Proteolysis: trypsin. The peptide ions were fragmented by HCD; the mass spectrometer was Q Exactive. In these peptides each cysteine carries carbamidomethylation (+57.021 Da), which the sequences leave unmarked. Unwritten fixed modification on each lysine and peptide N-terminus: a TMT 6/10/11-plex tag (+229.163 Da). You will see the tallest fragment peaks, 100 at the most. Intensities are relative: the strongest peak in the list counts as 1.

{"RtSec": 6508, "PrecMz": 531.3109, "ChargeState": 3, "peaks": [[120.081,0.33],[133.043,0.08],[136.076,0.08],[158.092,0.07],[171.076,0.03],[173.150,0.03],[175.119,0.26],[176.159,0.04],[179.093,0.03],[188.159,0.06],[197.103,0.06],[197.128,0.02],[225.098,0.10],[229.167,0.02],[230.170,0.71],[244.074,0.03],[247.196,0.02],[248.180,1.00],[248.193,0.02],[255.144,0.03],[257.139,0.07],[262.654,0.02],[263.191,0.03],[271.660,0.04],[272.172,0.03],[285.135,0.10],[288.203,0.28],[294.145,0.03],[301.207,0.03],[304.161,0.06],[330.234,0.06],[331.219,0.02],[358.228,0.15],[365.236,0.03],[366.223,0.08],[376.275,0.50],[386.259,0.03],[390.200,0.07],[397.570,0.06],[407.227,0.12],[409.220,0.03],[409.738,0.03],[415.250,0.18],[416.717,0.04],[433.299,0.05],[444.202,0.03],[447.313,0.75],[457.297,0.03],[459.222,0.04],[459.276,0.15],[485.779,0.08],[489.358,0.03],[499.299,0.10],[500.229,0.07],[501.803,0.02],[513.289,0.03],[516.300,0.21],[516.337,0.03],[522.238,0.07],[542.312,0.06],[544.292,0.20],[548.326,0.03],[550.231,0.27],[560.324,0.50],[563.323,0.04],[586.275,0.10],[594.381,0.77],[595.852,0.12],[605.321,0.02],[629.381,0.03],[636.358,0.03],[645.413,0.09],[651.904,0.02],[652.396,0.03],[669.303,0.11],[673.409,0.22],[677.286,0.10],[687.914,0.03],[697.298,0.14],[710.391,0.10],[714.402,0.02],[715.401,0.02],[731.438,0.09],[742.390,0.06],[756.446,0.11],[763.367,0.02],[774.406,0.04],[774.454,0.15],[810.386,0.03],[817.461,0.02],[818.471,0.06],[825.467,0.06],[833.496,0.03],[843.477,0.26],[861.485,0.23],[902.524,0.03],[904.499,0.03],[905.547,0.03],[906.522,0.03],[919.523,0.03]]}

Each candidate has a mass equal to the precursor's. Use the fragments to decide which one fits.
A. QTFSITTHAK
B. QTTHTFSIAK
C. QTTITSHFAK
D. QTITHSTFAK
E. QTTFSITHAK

Choice C (QTTITSHFAK). In terms of matched b and y ions, the counts are 4 for A, 5 for B, 14 for C, 7 for D and 5 for E.

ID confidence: almost certain, 99%
Annotation: {"y1": 376.28, "y2": 447.31, "y3": 594.38, "y4": 731.44, "y4++": 366.22, "y5": 818.47, "y5++": 409.74, "y6": 919.52, "b1": 358.23, "b2": 459.28, "b3": 560.32, "b4": 673.41, "b5": 774.45, "b6": 861.49, "b3-H2O": 542.31, "b5-H2O": 756.45, "b6-H2O": 843.48, "a1": 330.23, "a4": 645.41, "a6": 833.50, "internal SH-CO": 197.10, "internal SH": 225.10, "internal HF-CO": 257.14, "internal HF": 285.14, "imm(F)": 120.08, "tag ion": 230.17}